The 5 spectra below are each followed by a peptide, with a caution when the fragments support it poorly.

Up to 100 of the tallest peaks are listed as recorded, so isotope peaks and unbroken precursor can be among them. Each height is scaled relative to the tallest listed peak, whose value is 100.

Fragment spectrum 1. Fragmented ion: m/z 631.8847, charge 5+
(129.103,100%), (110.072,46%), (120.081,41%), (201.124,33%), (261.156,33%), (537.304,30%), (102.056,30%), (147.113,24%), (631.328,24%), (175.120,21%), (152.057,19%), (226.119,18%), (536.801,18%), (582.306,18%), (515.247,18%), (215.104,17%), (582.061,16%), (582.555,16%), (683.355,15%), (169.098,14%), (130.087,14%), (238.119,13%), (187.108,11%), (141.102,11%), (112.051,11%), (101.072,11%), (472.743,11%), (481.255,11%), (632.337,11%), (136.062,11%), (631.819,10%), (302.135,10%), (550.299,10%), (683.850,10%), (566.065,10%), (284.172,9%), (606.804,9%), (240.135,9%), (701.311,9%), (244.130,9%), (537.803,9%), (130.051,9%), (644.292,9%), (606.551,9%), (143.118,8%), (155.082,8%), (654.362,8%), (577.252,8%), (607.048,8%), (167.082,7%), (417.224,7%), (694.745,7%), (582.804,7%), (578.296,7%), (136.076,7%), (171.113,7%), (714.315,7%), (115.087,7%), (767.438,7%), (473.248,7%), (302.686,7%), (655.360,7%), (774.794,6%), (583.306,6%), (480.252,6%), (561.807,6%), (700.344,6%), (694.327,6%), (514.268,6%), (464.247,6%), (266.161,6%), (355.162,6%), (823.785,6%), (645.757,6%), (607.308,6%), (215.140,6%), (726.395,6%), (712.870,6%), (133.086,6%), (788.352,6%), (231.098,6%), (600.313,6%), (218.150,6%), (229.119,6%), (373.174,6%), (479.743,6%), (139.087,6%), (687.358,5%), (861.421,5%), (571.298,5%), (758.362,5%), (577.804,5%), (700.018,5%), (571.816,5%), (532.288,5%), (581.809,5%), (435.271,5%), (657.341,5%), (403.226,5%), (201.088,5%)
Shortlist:
- KEEGAEGSTS(+79.97)PATEALKDITNETHNSDNK isolated at M+2	0.70
- KEEGAEGST(+79.97)SPATEALKDITNETHNSDNK isolated at M+2	0.10
- another sequence or form	0.20
The site of the modification is ambiguous.
Assigned peaks (best match): imm E at 102.06 | imm H at 110.07 | y1-H2O+ at 129.10 | y1-NH3+ at 130.09 | y1+ at 147.11 | b2-H2O+ at 240.14 | y2-NH3+ at 244.13 | y2+ at 261.16 | b5+ at 515.25 | y5+ at 577.25 | b6+ at 644.29 | y19+++ at 700.02 | b7+ at 701.31 | y6+ at 714.32 | y13++ at 758.36 | b8+ at 788.35

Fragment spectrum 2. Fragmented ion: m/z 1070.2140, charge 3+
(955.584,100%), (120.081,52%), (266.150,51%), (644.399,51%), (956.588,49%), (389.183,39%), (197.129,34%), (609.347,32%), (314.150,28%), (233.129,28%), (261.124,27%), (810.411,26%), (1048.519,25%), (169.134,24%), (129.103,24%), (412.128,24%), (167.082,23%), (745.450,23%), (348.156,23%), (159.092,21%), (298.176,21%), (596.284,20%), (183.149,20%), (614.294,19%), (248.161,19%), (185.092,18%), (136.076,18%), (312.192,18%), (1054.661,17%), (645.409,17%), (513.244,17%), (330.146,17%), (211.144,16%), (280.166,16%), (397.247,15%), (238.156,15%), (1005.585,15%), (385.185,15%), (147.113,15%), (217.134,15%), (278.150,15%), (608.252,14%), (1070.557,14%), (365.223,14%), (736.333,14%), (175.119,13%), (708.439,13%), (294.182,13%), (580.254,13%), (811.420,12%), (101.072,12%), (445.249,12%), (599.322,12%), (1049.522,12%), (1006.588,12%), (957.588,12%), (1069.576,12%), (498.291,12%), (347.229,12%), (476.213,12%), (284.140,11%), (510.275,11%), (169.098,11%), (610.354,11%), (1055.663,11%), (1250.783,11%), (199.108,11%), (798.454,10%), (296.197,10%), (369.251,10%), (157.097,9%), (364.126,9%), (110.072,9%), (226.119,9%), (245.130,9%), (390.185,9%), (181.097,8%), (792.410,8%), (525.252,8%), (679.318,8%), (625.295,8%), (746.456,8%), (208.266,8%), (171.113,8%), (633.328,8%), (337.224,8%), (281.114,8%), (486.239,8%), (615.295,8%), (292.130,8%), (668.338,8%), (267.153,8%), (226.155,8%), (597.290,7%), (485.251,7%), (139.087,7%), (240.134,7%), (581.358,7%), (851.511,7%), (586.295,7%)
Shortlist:
- TPWTGAPVPYSPYQPFS(+79.97)PVVPITPSLVTK isolated at M+2	0.65
- TPWTGAPVPYS(+79.97)PYQPFSPVVPITPSLVTK isolated at M+2	0.15
- TPWTGAPVPY(+79.97)SPYQPFSPVVPITPSLVTK isolated at M+2	0.05
- another sequence or form	0.15
The site of the modification is ambiguous.
Protein match: Uncharacterized protein (NCU04732, Q7S6H3)
Assigned peaks (best match): imm Q at 101.07 | imm F at 120.08 | y1-H2O+ at 129.10 | imm Y at 136.08 | y1+ at 147.11 | imm W at 159.09 | a2+ at 171.11 | b2-H2O+ at 181.10 | b2+ at 199.11 | internal GAP at 226.12 | y2+ at 248.16 | internal PSL-H2O at 280.17 | internal PVP at 294.18 | internal PVV at 296.20 | internal PSL at 298.18 | internal PIT at 312.19 | internal PYS-H2O at 330.15 | y3+ at 347.23 | internal PYS at 348.16 | internal S(+79.97)PV at 364.13 | b3+ at 385.19 | internal PYQ at 389.18 | internal PYQ M+1 at 390.19 | internal PSLV at 397.25 | internal PFS(+79.97) at 412.13 | internal SPYQ at 476.21 | b4+ at 486.24 | internal PSLVT at 498.29 | internal PWTGA at 513.24 | b5-H2O+ at 525.25 | a6+ at 586.30 | b6-H2O+ at 596.28 | b6-H2O+ M+1 at 597.29 | internal PFS(+79.97)PV at 608.25 | b6+ at 614.29 | b6+ M+1 at 615.30 | y6+ at 644.40 | internal PYSPYQ at 736.33 | y7+ at 745.45 | y7+ M+1 at 746.46 | b8-H2O+ at 792.41 | b8+ at 810.41 | b8+ M+1 at 811.42 | y9+ at 955.58 | y9+ M+1 at 956.59 | y9+ M+2 at 957.59 | y10+ at 1054.66 | y10+ M+1 at 1055.66 | y12+ at 1250.78

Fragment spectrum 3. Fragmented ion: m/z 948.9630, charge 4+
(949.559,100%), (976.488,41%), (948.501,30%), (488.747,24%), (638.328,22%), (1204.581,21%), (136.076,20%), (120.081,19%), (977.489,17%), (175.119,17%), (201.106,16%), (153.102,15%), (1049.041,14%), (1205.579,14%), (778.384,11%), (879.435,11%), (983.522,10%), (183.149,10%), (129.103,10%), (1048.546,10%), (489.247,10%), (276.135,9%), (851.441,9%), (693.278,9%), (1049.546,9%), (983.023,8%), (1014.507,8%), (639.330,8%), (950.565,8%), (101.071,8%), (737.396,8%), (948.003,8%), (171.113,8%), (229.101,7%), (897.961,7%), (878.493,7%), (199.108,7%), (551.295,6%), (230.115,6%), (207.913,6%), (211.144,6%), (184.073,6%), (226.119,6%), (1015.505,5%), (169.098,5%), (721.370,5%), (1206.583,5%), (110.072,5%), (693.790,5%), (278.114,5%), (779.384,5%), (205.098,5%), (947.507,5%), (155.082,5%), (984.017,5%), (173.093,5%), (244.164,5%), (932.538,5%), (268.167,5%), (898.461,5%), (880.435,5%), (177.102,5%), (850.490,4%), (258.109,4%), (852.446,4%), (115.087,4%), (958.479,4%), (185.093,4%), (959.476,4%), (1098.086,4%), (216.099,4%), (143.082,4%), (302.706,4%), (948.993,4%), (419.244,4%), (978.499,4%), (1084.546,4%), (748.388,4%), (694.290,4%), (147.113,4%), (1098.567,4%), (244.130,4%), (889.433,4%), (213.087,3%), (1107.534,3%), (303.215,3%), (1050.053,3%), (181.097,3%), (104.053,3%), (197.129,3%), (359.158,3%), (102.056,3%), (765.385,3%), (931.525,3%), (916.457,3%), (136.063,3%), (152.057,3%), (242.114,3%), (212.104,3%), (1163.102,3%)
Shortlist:
- GFAASQS(+79.97)VQQQQQQRPVTASGPLLPMPTGSTNPFR isolated at M+1	0.40
- GFAAS(+79.97)QSVQQQQQQRPVTASGPLLPMPTGSTNPFR isolated at M+1	0.30
- another sequence or form	0.30
The site of the modification is ambiguous.
Assigned peaks (best match): imm Q at 101.07 | imm M at 104.05 | imm F at 120.08 | y1+ at 175.12 | a2+ at 177.10 | b2+ at 205.10 | internal AAS-H2O at 212.10 | internal ASG at 216.10 | internal AAS at 230.12 | internal SGP at 242.11 | internal GPL at 268.17 | b3+ at 276.14 | y3+ at 419.24 | y9++ at 488.75 | y9++ M+1 at 489.25 | y6+ at 721.37 | y7+ at 778.38 | y7+ M+1 at 779.38 | y8+ at 879.44 | y8+ M+1 at 880.44 | y9-H2O+ at 958.48 | y9-H2O+ M+1 at 959.48 | y9+ at 976.49 | y9+ M+1 at 977.49 | y9+ M+2 at 978.50 | y10+ at 1107.53 | y11+ at 1204.58 | y11+ M+1 at 1205.58 | y11+ M+2 at 1206.58

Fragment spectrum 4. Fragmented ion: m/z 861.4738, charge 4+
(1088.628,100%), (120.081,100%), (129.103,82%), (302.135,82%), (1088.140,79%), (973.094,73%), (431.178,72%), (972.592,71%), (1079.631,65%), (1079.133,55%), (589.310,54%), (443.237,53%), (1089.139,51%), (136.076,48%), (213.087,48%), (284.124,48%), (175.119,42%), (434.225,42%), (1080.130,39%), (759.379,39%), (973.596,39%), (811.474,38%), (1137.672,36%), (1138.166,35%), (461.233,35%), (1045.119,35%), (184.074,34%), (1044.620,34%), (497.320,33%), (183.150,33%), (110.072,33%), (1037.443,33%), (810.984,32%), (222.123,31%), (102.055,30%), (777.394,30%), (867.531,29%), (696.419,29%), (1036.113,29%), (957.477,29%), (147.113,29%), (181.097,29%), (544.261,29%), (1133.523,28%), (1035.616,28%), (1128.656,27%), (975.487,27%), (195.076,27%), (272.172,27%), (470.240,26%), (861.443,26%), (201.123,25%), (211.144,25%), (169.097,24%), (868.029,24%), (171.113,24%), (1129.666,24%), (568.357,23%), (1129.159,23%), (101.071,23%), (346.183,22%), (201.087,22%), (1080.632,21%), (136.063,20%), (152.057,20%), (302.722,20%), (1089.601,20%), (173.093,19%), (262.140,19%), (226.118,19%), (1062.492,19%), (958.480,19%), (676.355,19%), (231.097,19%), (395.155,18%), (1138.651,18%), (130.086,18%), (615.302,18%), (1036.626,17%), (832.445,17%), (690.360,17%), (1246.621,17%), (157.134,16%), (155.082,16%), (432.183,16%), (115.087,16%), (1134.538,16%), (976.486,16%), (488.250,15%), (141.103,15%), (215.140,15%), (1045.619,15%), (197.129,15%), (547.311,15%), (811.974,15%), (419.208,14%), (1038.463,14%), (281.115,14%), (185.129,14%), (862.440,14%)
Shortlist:
- RFDAVTSPTLVSGS(+79.97)PLITSRPVTVAIQAPKPR isolated at M+1	0.40
- RFDAVTS(+79.97)PTLVSGSPLITSRPVTVAIQAPKPR isolated at M+1	0.35
- RFDAVTSPTLVS(+79.97)GSPLITSRPVTVAIQAPKPR isolated at M+1	0.15
The site of the modification is ambiguous.
Protein match: Involucrin repeat protein (NCU02793, V5IRA6)
Assigned peaks (best match): imm Q at 101.07 | imm F at 120.08 | y1+ at 175.12 | y2+ at 272.17 | b3+ at 419.21 | b9++ at 488.25 | y4+ at 497.32 | y5+ at 568.36 | b5+ at 589.31 | b6+ at 690.36 | y6+ at 696.42 | b7-H2O+ at 759.38 | b7+ at 777.39 | y15++ at 810.98 | y16++ at 867.53 | y16++ M+1 at 868.03 | b9-H2O+ at 957.48 | b9-H2O+ M+1 at 958.48 | y18++ at 972.59 | y18++ M+1 at 973.09 | y18++ M+2 at 973.60 | b9+ at 975.49 | b9+ M+1 at 976.49 | y20-H3PO4++ at 1035.62 | y20-H3PO4++ M+1 at 1036.11 | y21-H3PO4++ at 1079.13 | y21-H3PO4++ M+1 at 1079.63 | y21-H3PO4++ M+2 at 1080.13 | y21-H3PO4++ M+3 at 1080.63 | y22-H3PO4++ at 1128.66 | y22-H3PO4++ M+1 at 1129.16 | y22-H3PO4++ M+2 at 1129.67

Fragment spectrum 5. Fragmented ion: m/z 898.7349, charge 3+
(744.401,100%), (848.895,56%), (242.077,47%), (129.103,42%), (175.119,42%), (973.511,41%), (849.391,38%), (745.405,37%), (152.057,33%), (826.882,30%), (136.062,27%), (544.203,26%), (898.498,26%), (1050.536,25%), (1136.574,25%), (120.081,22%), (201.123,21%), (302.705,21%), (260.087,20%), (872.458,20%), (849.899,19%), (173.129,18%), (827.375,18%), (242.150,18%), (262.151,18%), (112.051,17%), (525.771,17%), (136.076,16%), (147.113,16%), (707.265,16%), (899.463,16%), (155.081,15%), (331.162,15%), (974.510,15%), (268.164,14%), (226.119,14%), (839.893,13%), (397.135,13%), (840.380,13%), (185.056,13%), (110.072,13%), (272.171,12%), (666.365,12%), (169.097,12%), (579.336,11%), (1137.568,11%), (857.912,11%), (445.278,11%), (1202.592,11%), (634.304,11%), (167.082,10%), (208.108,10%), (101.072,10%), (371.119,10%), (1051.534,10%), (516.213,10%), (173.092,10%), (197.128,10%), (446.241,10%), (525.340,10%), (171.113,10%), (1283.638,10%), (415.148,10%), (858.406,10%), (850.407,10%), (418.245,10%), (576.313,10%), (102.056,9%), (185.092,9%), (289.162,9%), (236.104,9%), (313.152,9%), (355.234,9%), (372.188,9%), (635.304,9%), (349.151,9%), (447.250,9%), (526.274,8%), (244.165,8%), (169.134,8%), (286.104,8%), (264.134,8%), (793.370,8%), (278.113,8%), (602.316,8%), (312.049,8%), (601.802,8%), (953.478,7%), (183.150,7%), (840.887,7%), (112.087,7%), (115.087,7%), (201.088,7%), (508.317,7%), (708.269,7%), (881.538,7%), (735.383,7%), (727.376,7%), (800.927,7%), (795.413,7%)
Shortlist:
- DSGVSS(+79.97)PPISTPGIST(+79.97)PGTESPHGLR isolated at M+1	0.25
- DSGVSS(+79.97)PPISTPGIS(+79.97)TPGTESPHGLR isolated at M+1	0.20
- DSGVSSPPIST(+79.97)PGIST(+79.97)PGTESPHGLR isolated at M+1	0.10
- DSGVSSPPIST(+79.97)PGIS(+79.97)TPGTESPHGLR isolated at M+1	0.10
- another sequence or form	0.35
The site of the modification is ambiguous.
Assigned peaks (best match): imm E at 102.06 | imm H at 110.07 | imm R-NH3 at 112.09 | y1+ at 175.12 | b2-H2O+ at 185.06 | b3-H2O+ at 242.08 | b3+ at 260.09 | y10++ at 525.77 | y10++ M+1 at 526.27 | y5+ at 579.34 | y6+ at 666.37 | y15++ at 793.37 | y7+ at 795.41 | y9+ at 953.48 | y10+ at 1050.54 | y10+ M+1 at 1051.53

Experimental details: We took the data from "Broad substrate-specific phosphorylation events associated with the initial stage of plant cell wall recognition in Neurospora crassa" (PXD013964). The specimen is from Neurospora crassa. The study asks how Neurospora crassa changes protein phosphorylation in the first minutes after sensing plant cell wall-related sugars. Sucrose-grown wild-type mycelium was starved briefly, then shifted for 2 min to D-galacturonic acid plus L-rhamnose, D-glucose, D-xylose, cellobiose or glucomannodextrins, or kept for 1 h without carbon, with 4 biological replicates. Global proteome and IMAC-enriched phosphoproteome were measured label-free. Enzyme: trypsin. The instrument in this experiment was Q Exactive.